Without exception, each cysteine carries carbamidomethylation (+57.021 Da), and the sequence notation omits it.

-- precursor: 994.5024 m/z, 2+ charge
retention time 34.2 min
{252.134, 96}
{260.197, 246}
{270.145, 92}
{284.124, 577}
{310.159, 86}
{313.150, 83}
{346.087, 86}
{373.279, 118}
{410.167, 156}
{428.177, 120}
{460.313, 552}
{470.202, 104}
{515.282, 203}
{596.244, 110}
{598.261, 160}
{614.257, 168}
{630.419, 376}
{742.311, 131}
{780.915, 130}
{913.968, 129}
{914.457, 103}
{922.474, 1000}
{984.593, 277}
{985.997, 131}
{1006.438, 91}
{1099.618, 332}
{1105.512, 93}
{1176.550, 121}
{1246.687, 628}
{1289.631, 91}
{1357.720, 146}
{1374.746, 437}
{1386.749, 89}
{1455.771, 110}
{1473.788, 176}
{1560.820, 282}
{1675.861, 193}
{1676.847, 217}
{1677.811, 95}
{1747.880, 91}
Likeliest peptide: GSPADWQFDK[Biotin]GISLIK
Match probability: 90%
Mods: biotinylation on K10; Error: +1.5 ppm; Cleavages seen: 11 of 15; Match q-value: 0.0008; Stretches of unproven order: G1-S2, P3-A4, G11-I12, I15-K16
Marked peaks:
{252.134, 96} [?]
{260.197, 246} [y2]
{270.145, 92} [?]
{284.124, 577} [int PAD]
{310.159, 86} [?]
{313.150, 83} [b4]
{346.087, 86} [?]
{373.279, 118} [y3]
{410.167, 156} [b5-H2O]
{428.177, 120} [b5]
{460.313, 552} [y4]
{470.202, 104} [int PADW]
{515.282, 203} [?]
{596.244, 110} [b6-H2O]
{598.261, 160} [int PADWQ]
{614.257, 168} [b6]
{630.419, 376} [y6]
{742.311, 131} [b7]
{780.915, 130} [y11++]
{913.968, 129} [y14-NH3++]
{914.457, 103} [?]
{922.474, 1000} [y14++]
{984.593, 277} [y7]
{985.997, 131} [?]
{1006.438, 91} [?]
{1099.618, 332} [y8]
{1105.512, 93} [?]
{1176.550, 121} [?]
{1246.687, 628} [y9]
{1289.631, 91} [?]
{1357.720, 146} [y10-NH3]
{1374.746, 437} [y10]
{1386.749, 89} [?]
{1455.771, 110} [?]
{1473.788, 176} [?]
{1560.820, 282} [y11]
{1675.861, 193} [y12]
{1676.847, 217} [?]
{1677.811, 95} [?]
{1747.880, 91} [?]

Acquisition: Sampled organism(s): Myxococcus xanthus. Conditions of this sample: material: cells; treatment: biotin 100 µM and cephalexin 35 µg/ml; time: 4 h; medium: 1% CTT liquid medium; extract: streptavidin enrichment of biotinylated proteins, on-bead tryptic digest. The digesting enzyme was trypsin. How were the spectra acquired? On Orbitrap Exploris 480, using HCD.